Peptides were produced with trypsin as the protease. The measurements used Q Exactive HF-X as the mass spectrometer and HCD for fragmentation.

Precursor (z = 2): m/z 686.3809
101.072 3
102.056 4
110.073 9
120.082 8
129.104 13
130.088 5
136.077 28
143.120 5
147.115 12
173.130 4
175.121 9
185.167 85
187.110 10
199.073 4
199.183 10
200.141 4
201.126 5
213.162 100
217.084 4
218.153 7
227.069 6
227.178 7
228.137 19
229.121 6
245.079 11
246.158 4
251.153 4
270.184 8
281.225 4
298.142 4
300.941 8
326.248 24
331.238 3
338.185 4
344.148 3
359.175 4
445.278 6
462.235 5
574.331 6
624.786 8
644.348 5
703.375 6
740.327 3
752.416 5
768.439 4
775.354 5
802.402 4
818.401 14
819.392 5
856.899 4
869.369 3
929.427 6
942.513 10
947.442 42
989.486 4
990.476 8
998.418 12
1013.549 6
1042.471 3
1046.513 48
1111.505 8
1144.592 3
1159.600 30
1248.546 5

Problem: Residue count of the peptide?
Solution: The peptide has 12 residues.

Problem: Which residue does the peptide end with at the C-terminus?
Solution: It is lysine (K).

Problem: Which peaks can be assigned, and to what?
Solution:
147.115,y1 +K
218.153,y2 +A
331.238,y3 +L
445.278,y4 +N
574.331,y5 +E
703.375,y6 +E
818.401,y7 +D
947.442,y8 +E
1046.513,y9 +V
1159.600,y10 +I
213.162,b2 +VL
326.248,b3 +I
129.104,y1-H2O
130.088,y1-NH3
200.141,y2-H2O
201.126,y2-NH3
929.427,y8-H2O
185.167,a2
199.183,int(LI-CO)
217.084,int(ED-CO)
227.069,int(ED-H2O)
227.178,int(LI)
228.137,int(NL)
229.121,int(VE)
245.079,int(ED)
344.148,int(VED)
102.056,immonium E

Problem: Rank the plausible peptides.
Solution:
  VLIVEDEENLAK, firm

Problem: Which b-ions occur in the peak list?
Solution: b2 and b3.